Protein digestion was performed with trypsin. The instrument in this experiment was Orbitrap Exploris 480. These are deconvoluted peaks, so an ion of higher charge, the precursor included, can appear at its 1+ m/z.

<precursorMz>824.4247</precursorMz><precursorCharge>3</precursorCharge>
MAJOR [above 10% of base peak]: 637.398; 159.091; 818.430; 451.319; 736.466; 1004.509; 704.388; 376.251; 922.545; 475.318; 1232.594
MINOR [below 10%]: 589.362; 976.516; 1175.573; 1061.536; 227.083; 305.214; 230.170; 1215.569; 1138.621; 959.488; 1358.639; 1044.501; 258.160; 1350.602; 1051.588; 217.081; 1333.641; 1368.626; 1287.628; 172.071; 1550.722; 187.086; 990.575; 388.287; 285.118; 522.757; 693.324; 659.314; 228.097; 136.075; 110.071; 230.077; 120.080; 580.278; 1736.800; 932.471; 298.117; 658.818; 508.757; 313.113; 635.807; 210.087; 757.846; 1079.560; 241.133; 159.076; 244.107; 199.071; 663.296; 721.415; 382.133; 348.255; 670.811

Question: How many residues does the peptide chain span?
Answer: 16 residues long.

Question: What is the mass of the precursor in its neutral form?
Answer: 2470.252 Da, the result of (m/z minus 1.00728) times 3.

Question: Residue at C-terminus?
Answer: Lysine, written K.

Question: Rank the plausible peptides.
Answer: [TMTpro]-AVNDNWGNGTSEWVWK[TMTpro], probability 99%

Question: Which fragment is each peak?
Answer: 451.319: y1+; 637.398: y2+; 736.466: y3+; 922.545: y4+; 1051.588: y5+; 1138.621: y6+; 376.251: b1+; 475.318: b2+; 589.362: b3+; 704.388: b4+; 818.430: b5+; 1004.509: b6+; 1061.536: b7+; 1175.573: b8+; 1232.594: b9+; 1333.641: b10+; 1044.501: b7-NH3+; 1215.569: b9-NH3+; 348.255: a1+; 976.516: a6+; 159.076: internal GT; 172.071: internal GN; 199.071: internal SE-H2O; 217.081: internal SE; 230.077: internal ND; 244.107: internal WG; 159.091: Imm-W; 305.214: cleaved tag

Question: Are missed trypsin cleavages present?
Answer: Count: 0.

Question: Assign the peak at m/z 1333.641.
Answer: The ion b10+ accounts for m/z 1333.641: the first 10 residues (AVNDNWGNGT), charge 1+.